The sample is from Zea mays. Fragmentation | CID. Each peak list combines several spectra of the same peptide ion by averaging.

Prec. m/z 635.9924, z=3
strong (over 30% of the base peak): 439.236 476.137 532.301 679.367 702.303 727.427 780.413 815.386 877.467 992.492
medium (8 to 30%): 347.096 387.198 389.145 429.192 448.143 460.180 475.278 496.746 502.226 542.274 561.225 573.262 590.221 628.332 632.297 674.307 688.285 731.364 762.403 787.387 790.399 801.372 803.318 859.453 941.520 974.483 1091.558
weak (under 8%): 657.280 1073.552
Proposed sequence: IIC[+57.0215]DAELVDPTFGTGAVK
P(correct): 99%
Calculated monoisotopic mass: 1904.9554 Da
Intensity explained: 81%
What each peak is: y5+ = 475.278, y6+ = 532.301, y7+ = 679.367, y8+ = 780.413, y9+ = 877.467, y9++ = 439.236, y10+ = 992.492, y10++ = 496.746, y11+ = 1091.558, b3+ = 387.198, b4+ = 502.226, b5+ = 573.262, b6+ = 702.303, b7+ = 815.386, y8-H2O+ = 762.403, y9-H2O+ = 859.453, y10-H2O+ = 974.483, y11-H2O+ = 1073.552, a6+ = 674.307, a7+ = 787.387, internal C[+57.0215]DA = 347.096, internal IC[+57.0215]D = 389.145, internal DAEL = 429.192, internal IC[+57.0215]DA = 460.180, internal C[+57.0215]DAE = 476.137